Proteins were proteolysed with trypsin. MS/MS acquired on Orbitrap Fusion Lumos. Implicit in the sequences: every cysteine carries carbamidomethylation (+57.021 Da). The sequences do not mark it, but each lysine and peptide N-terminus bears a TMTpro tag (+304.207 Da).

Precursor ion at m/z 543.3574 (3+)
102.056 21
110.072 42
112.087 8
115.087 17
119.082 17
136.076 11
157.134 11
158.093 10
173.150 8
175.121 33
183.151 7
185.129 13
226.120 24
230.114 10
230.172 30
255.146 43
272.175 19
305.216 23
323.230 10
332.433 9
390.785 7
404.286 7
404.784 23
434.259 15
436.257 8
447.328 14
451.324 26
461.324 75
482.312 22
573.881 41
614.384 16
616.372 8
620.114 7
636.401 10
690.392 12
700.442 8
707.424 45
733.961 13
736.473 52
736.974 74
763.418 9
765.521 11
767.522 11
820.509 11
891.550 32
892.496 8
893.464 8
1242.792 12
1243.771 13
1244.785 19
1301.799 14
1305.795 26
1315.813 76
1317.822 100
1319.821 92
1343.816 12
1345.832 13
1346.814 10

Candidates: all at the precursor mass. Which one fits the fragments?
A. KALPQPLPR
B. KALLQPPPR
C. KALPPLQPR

Choose A, KALPQPLPR. In terms of matched b and y ions, the counts are 9 for A, 7 for B and 7 for C.

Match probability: 99%
Peak assignments: 112.09 Imm-R-NH3 | 158.09 y1-NH3+ | 175.12 y1+ | 255.15 y2-NH3+ | 272.18 y2+ | 305.22 intact tag | 404.78 b2++ | 436.26 int(LPQP) | 461.32 b3++ | 482.31 y4+ | 573.88 b5++ | 690.39 y6-NH3+ | 707.42 y6+ | 820.51 y7+ | 891.55 y8+